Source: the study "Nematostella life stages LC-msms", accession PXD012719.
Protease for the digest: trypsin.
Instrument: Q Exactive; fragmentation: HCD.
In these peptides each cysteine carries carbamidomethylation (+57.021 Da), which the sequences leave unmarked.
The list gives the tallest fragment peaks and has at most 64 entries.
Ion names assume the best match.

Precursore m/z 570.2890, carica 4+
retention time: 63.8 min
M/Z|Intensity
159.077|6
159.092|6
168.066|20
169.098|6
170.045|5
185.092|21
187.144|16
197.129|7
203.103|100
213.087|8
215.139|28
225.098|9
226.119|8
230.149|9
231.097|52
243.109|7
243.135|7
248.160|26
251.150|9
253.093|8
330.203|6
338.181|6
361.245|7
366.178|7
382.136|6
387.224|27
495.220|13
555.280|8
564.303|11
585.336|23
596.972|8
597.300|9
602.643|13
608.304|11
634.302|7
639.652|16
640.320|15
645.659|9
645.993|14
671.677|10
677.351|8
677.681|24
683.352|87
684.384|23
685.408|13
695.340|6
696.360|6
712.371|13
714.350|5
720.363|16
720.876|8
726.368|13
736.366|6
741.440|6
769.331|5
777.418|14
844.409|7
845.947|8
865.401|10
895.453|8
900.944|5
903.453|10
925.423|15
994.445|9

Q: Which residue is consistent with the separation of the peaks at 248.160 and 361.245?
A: Gap of 113.085 observed, consistent with residue mass 113.084 for leucine or isoleucine (L/I).

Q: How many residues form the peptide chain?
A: 19 residues in total.

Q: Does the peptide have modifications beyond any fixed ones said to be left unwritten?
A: The answer is no.

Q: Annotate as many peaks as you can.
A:
y2	248.160
y3	361.245
y5	585.336
y12²⁺	720.876
y13²⁺	777.418
y14²⁺	845.947
y14³⁺	564.303
y15²⁺	903.453
y15³⁺	602.643
y16³⁺	645.659
y17³⁺	683.352
y18³⁺	726.368
b2	231.097
y2-H2O	230.149
b2-H2O	213.087
a2	203.103
int(LT-CO)	187.144
int(LT-H2O)	197.129
int(LT)	215.139
int(SH)	225.098
int(QN)	243.109
int(EL)	243.135
int(HL)	251.150
int(DH)	253.093
int(SHL)	338.181
int(DHL)	366.178
int(EDH)	382.136
int(LEDH)	495.220
y16³⁺ isotope	645.993

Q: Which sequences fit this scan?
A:
1. TELEDHLQEEQNKVSHLTK [high, 99%]

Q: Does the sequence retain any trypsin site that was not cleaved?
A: n = 1; after K13.

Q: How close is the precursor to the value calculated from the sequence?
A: That is an error of +1.4 ppm, since the calculated m/z is 570.2882.

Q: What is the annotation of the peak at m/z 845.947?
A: Ion: y14²⁺. m/z: 845.947. Corresponds to the last 14 residues (HLQEEQNKVSHLTK), charge 2+.

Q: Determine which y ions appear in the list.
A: y2, y3, y5, y12, y13, y14, y15, y16, y17 and y18.